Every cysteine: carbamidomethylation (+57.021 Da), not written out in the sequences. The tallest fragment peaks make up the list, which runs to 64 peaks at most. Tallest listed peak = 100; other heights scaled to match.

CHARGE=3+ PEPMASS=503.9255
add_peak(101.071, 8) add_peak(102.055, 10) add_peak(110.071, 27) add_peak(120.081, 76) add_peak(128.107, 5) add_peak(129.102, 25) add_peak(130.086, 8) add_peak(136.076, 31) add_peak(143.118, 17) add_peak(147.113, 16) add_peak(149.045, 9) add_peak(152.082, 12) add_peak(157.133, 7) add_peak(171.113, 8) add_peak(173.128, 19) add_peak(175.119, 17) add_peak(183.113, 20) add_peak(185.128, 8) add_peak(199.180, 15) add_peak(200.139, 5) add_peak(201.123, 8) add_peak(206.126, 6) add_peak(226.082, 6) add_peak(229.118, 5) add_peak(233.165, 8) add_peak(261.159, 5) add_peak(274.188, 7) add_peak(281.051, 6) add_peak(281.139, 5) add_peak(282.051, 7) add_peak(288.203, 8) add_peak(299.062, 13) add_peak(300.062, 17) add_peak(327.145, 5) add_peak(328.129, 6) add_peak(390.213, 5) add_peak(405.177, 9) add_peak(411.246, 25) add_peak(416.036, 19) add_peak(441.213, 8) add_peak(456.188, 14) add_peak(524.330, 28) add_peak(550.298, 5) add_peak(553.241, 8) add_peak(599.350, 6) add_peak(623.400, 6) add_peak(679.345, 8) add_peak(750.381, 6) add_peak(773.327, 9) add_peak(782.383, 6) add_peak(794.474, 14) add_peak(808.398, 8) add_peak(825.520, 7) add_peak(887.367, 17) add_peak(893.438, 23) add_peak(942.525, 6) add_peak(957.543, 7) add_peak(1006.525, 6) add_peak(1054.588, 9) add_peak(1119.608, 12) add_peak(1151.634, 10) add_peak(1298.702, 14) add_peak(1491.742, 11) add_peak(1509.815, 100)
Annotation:
* 147.113 = y(1) +K
* 550.298 = y(4) +M(+15.99)QK
* 679.345 = y(5) +E
* 893.438 = y(7) +DV
* 1006.525 = y(8) +L
* 1119.608 = y(9) +L
* 129.102 = y(1)-18
* 130.086 = y(1)-17
* 942.525 = y(8)-64
* 226.082 = b(2)-18
* 102.055 = a(1)
* 101.071 = immonium Q
* 120.081 = immonium F
Peptide: ENFLLDVEM(+15.99)QKK
P(correct): 0.99
PTMs: oxidation on M9
Elemental formula: C66H108N16O22S
Theoretical neutral mass: 1508.7545 Da
Mass error: +0.1 ppm
Intensity explained: 24%
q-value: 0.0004
Protein match: Protein CROWDED NUCLEI 4 (LOC107815585, A0A1S4C6D3)
Protein positions: 612-623
Observed mass: 1508.755 Da
Residues the ladder does not order: E1-F3, D6-V7, M9-K11

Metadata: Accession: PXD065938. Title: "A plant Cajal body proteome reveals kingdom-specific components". Sample source (organism): Nicotiana benthamiana. The sample: material: leaf nuclear fractions and isolated Cajal bodies; extract: fluorescence-activated sorted nuclei and particles, crosslink reversed; method: label-free, Orbitrap Exploris 480, top20 HCD; pooled peak list. The peptides come from proteins digested with trypsin. Multiply charged fragments may be listed at their singly charged m/z, since the data were charge-deconvoluted.